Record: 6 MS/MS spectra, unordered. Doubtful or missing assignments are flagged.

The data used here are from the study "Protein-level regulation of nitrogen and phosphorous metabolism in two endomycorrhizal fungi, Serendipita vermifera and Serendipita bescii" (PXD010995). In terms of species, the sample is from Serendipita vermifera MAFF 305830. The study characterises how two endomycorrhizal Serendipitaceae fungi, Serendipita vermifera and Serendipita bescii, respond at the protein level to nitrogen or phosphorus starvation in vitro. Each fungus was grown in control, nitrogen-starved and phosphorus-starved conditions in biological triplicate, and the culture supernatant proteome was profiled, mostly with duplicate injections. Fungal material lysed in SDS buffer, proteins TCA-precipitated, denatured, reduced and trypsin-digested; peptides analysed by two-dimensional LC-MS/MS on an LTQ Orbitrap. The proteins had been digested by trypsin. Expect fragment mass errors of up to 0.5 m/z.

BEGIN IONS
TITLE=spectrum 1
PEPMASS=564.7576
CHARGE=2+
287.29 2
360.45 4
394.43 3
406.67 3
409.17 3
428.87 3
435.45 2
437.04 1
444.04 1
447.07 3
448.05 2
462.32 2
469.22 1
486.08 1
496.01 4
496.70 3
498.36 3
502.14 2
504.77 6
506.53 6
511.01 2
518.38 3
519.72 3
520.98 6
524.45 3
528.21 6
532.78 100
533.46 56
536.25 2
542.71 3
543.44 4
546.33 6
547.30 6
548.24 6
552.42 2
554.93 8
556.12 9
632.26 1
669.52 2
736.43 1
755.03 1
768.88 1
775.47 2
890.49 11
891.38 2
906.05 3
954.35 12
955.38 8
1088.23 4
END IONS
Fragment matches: none made
Best candidate: not identified

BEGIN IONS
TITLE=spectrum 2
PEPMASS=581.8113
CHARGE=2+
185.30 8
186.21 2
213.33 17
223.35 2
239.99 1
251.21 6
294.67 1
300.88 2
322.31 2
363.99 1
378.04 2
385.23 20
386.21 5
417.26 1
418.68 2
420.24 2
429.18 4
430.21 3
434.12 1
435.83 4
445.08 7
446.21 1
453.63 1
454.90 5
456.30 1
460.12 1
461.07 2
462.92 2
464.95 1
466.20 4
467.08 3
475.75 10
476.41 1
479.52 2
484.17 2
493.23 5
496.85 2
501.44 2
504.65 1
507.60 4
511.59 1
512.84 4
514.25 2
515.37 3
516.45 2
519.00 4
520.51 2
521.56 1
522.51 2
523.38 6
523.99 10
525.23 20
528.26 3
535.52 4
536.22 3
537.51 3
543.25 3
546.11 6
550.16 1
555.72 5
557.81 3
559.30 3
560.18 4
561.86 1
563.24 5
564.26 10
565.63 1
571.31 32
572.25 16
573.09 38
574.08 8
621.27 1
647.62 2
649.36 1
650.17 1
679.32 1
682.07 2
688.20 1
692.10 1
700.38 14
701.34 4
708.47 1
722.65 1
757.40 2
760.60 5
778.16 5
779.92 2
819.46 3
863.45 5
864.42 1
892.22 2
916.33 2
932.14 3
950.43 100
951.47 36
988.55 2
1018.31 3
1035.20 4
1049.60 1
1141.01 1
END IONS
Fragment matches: 385.23: y3; 514.25: y4; 571.31: y5; 700.38: y6; 863.45: y7; 950.43: y8; 475.75: y8++; 525.23: y9++; 213.33: b2; 988.55: b9; 185.30: a2; 564.26: a5; 573.09: prec-H2O++; 386.21: y3 isotope; 572.25: y5 isotope; 701.34: y6 isotope; 864.42: y7 isotope; 951.47: y8 isotope
Best candidate: IVSYEGEPLR
Confidence: 0.99
Share of listed intensity explained: 61%
From protein: 5'-nucleotidase (M408DRAFT_17804, A0A0C3AGK0)

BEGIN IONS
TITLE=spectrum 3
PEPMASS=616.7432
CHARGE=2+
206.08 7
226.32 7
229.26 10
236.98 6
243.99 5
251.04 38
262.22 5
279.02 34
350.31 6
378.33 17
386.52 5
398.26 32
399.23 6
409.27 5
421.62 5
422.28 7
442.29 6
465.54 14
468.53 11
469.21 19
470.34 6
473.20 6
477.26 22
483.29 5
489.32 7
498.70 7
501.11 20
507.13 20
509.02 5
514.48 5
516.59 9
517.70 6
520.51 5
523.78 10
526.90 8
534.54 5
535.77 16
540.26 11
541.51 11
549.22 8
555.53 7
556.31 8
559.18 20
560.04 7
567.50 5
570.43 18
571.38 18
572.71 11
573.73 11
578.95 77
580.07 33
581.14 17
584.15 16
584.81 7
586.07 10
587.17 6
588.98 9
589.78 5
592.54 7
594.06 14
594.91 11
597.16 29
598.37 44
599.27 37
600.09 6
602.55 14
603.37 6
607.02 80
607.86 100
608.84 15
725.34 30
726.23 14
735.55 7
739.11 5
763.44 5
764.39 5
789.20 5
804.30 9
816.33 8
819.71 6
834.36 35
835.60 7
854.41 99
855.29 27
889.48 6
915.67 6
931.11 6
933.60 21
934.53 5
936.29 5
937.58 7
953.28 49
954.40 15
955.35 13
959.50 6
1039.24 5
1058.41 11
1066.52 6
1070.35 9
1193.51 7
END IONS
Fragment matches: none made
Best candidate: no reliable match

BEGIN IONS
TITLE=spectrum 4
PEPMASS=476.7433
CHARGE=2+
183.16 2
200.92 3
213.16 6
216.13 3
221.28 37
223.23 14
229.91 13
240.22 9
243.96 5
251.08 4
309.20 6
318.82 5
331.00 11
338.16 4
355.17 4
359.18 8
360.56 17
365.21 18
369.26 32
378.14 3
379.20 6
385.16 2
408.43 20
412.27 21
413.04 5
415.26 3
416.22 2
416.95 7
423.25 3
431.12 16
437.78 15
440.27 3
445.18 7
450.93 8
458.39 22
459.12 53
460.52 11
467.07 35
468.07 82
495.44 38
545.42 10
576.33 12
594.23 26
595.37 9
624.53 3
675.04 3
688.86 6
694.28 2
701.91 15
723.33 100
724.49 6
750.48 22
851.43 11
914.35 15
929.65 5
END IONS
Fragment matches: 408.43: y3; 495.44: y4; 594.23: y5; 723.33: y6; 851.43: y7; 359.18: b3; 458.39: b4; 545.42: b5; 576.33: y5-H2O; 213.16: b2-NH3; 440.27: b4-H2O; 468.07: prec-H2O++; 595.37: y5 isotope; 724.49: y6 isotope
Best candidate: TQEVSNFK
Confidence: 0.85
Next best: other, probability 0.15
Share of listed intensity explained: 44%
From protein: Heat shock protein 70 (M408DRAFT_106586, A0A0C2WU91)

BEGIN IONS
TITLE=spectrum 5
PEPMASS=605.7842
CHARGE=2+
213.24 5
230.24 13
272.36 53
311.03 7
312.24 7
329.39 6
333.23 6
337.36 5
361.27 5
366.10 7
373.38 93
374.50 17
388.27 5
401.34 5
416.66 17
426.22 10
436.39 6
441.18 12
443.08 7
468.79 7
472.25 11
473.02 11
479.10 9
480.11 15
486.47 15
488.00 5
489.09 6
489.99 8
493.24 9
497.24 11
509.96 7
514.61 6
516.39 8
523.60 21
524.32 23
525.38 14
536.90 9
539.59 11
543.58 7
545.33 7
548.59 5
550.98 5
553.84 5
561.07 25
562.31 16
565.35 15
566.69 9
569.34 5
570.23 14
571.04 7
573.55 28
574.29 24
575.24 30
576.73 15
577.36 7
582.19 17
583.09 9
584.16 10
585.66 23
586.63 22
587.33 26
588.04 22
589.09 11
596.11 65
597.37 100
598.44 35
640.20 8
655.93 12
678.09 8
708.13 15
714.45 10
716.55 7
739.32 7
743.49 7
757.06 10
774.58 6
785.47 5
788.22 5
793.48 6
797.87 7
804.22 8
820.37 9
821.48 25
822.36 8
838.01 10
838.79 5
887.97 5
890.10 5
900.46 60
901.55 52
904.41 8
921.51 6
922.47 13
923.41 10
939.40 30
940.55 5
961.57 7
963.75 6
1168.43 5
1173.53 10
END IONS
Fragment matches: 272.36: y2; 373.38: y3; 486.47: y4; 714.45: y6; 785.47: y7; 900.46: y8; 426.22: b3; 497.24: b4; 939.40: b8; 820.37: b7-H2O; 821.48: b7-NH3; 921.51: b8-H2O; 922.47: b8-NH3; 374.50: y3 isotope; 822.36: b7-NH3 isotope; 923.41: b8-NH3 isotope; 940.55: b8 isotope
Best candidate: YM[+15.9949]DANNITPR
Confidence: 0.90
Share of listed intensity explained: 26%
From protein: beta-glucosidase (M408DRAFT_332491, A0A0C3AVE9)

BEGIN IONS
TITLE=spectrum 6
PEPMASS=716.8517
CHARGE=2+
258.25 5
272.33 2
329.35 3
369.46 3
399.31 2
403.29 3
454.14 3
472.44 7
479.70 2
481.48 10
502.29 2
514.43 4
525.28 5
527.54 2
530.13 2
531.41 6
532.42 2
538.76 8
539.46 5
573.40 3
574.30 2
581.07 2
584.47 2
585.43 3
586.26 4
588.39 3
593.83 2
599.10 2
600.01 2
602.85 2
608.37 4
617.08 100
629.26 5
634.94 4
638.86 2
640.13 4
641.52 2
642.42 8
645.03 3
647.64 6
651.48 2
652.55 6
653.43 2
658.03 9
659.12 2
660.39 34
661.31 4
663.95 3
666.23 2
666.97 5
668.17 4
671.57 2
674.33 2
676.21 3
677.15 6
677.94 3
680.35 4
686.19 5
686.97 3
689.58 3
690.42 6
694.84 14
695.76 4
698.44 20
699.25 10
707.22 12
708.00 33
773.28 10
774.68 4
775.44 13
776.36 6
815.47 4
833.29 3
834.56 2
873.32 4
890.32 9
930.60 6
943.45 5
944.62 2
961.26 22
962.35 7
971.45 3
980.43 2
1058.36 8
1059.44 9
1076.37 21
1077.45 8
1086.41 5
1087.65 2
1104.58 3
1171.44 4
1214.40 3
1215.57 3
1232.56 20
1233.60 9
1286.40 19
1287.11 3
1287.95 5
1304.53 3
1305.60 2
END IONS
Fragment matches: 531.41: y4; 660.39: y5; 775.44: y6; 890.32: y7; 961.26: y8; 481.48: y8++; 1076.37: y9; 538.76: y9++; 1232.56: y11; 617.08: y11++; 658.03: b7; 773.28: b8; 1171.44: b11; 1286.40: b12; 873.32: y7-NH3; 943.45: y8-H2O; 1059.44: y9-NH3; 1214.40: y11-H2O; 454.14: b5-H2O; 525.28: b6-H2O; 640.13: b7-H2O; 708.00: prec-H2O++; 532.42: y4 isotope; 659.12: b7 isotope; 661.31: y5 isotope; 776.36: y6 isotope; 944.62: y8-H2O isotope; 962.35: y8 isotope; 1077.45: y9 isotope; 1233.60: y11 isotope
Best candidate: TVGVDADDERLDK
Confidence: 0.99
Share of listed intensity explained: 58%
From protein: 60S acidic ribosomal protein P2 (M408DRAFT_12672, A0A0C2W484)